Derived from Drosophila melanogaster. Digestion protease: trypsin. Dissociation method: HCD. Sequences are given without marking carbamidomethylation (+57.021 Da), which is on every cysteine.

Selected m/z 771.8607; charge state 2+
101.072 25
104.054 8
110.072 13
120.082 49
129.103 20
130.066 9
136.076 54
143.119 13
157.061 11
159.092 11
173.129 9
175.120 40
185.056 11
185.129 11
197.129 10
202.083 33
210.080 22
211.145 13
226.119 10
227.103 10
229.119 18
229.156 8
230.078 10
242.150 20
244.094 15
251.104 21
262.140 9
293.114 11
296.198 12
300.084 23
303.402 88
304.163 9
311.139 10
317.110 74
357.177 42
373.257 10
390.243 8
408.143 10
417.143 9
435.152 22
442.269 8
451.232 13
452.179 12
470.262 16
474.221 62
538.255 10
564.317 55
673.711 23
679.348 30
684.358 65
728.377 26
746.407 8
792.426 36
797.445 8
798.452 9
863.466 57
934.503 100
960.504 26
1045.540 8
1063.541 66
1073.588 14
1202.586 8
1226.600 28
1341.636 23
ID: SNDYEAALDLFER (99%)
Formula: C67H99N17O25
Theoretical neutral mass: 1541.6998 Da
Assigned peaks: y1 at 175.120, y2 at 304.163, y3 at 451.232, y4 at 564.317, y5 at 679.348, y6 at 792.426, y7 at 863.466, y8 at 934.503, y9 at 1063.541, y10 at 1226.600, y11 at 1341.636, b2 at 202.083, b3 at 317.110, y9-H2O at 1045.540, b2-NH3 at 185.056, b3-NH3 at 300.084, internal AL at 185.129, internal LD at 229.119, internal ND at 230.078, internal YE at 293.114, internal DYE at 408.143, imm F at 120.082, imm Y at 136.076